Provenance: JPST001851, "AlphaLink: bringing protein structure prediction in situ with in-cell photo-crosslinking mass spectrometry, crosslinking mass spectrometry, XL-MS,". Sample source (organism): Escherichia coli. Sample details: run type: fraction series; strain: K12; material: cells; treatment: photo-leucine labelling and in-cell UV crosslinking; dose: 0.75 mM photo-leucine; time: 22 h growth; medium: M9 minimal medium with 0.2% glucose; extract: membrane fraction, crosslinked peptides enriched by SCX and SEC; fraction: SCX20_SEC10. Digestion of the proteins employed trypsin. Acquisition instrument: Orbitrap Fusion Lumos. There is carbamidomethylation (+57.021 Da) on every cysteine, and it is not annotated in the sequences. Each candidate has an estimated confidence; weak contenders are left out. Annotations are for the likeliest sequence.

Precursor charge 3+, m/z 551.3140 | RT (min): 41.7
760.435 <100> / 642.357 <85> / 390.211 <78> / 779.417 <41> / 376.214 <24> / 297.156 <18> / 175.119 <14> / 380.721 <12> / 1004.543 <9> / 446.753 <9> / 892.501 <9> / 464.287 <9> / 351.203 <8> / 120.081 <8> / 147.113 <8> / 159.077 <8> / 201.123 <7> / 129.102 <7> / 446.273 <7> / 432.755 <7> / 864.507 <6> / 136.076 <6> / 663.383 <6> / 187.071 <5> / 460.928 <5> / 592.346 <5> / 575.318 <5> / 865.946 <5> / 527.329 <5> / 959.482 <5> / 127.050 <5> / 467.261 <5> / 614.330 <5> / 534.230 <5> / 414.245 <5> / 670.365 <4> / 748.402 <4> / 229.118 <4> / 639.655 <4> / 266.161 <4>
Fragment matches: 147.113 -> y1, 351.203 -> y3, 464.287 -> y4, 592.346 -> y5, 663.383 -> y6, 760.435 -> y7, 380.721 -> y7(2+), 414.245 -> b4, 527.329 -> b5, 642.357 -> b6, 779.417 -> b7, 390.211 -> b7(2+), 892.501 -> b8, 446.753 -> b8(2+), 129.102 -> y1-H2O, 446.273 -> y4-H2O, 575.318 -> y5-NH3, 864.507 -> a8, 159.077 -> GT internal, 201.123 -> TV internal, 229.118 -> ID internal, 297.156 -> PAQ internal, 467.261 -> PAQIG internal, 614.330 -> PAQIGF internal, 120.081 -> immonium F
Possible sequences:
* RGTVIDHIPAQIGFK	99%
Modified residues: none | Chemical formula: C75H122N22O20 | Theoretical neutral mass: 1650.9206 Da | Error: -0.2 ppm | Bonds covered: 10 of 14 | Protein: Aspartate carbamoyltransferase regulatory chain (pyrI, P0A7F5) | Location: 14-28 | Species: Escherichia coli | Measured neutral mass: 1650.920 Da | Stretches of unproven order: R1-V4, G13-F14